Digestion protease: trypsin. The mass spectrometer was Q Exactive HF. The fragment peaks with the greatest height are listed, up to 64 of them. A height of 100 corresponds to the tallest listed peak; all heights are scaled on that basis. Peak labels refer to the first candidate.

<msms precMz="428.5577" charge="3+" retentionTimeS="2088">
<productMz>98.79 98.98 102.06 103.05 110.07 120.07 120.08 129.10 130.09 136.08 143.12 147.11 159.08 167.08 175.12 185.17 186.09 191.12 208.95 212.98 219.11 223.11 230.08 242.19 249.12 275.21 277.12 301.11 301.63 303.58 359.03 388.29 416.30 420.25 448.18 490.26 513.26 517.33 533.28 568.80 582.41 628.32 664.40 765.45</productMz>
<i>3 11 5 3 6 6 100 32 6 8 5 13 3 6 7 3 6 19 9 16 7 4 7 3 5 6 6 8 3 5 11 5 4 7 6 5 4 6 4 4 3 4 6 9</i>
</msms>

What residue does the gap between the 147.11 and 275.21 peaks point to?
The gap is 128.10, which matches lysine (K), residue mass 128.09.

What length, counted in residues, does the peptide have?
11 residues long.

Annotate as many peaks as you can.
- 147.11: y1
- 275.21: y2
- 388.29: y3
- 517.33: y4
- 664.40: y5
- 765.45: y6
- 533.28: y9++
- 568.80: y10++
- 219.11: b2
- 448.18: b4
- 129.10: y1-H2O
- 130.09: y1-NH3
- 191.12: a2
- 186.09: int(AN)
- 230.08: int(ND)
- 242.19: int(IK)
- 249.12: int(TF)
- 277.12: int(FE)
- 301.11: int(AND)
- 102.06: Imm-E
- 120.08: Imm-F

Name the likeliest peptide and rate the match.
  FANDATFEIKK - 99%

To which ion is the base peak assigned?
The ion at m/z 120.08 is Imm-F, corresponding to the immonium ion of phenylalanine.

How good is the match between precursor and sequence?
Compared with the calculated m/z (428.5592), the error amounts to -3.5 ppm.

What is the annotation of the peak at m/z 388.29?
At m/z 388.29 the ion is y3, which denotes the last 3 residues (IKK), charge 1+.